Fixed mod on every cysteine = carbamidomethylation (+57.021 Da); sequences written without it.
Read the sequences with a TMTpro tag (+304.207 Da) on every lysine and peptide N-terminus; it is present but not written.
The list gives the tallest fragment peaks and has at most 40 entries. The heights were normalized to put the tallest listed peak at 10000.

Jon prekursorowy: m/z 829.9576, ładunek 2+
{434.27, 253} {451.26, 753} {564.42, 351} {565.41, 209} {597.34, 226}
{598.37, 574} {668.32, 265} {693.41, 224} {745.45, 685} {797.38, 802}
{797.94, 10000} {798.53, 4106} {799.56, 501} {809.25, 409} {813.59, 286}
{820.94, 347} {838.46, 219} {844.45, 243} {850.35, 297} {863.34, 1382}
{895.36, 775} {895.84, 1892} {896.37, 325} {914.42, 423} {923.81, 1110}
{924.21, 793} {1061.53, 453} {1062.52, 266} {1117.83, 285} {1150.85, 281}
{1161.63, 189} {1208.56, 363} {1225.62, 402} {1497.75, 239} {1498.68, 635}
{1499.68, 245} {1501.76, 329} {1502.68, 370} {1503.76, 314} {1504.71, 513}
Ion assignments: y(1) (451.26), y(2) (598.37), y(3) (745.45), y(4) (844.45), y(7) (1225.62), b(2) (597.34), b(3) (668.32), b(5) (914.42), b(6) (1061.53), b(4)-H2O (797.38), parent-H2O(2+) (820.94)
Leading candidate: EYAM[+15.9949]VFFK
Match confidence: strong, 90%
Mods: oxidation on M4
Monoisotopic mass: 1657.9035 Da
Bonds covered: 7 of 7
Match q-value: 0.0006
Organism: Macaca mulatta

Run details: The sample was taken from Macaca mulatta. The proteins had been digested by trypsin. Measured on Orbitrap Fusion. The fragment scans are low resolution (about ±0.5 m/z).